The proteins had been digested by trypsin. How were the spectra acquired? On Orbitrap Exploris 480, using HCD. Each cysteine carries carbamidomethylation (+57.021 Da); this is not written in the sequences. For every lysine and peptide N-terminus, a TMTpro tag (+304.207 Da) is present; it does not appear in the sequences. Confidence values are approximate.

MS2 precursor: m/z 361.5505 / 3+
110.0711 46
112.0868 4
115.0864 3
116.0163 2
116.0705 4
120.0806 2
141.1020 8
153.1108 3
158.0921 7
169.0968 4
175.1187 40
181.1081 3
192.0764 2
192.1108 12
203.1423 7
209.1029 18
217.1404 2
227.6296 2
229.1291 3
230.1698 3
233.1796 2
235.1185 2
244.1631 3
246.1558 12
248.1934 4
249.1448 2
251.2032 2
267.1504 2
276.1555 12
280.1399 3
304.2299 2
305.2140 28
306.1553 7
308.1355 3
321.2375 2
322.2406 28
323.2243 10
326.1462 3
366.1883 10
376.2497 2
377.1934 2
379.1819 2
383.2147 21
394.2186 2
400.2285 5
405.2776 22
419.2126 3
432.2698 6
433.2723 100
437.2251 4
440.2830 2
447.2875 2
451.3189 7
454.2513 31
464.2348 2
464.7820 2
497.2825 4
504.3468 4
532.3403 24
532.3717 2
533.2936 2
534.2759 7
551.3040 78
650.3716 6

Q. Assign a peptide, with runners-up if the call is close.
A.
1. QVPAHAR - almost certain, 99%

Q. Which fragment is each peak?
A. y1 at 175.12; y2 at 246.16; y3 at 383.21; y3++ at 192.11; y4 at 454.25; y4++ at 227.63; y5 at 551.30; y5++ at 276.16; y6 at 650.37; b1 at 433.27; b2 at 532.34; y1-NH3 at 158.09; y2-NH3 at 229.13; y3-NH3 at 366.19; y4-NH3 at 437.23; y5-NH3 at 534.28; a1 at 405.28; a2 at 504.35; int(PA-CO) at 141.10; int(PA) at 169.10; int(AH-CO) at 181.11; int(AH) at 209.10; int(AHA) at 280.14; int(PAH) at 306.16; int(PAHA) at 377.19; H immonium at 110.07; R-NH3 immonium at 112.09; whole tag at 305.21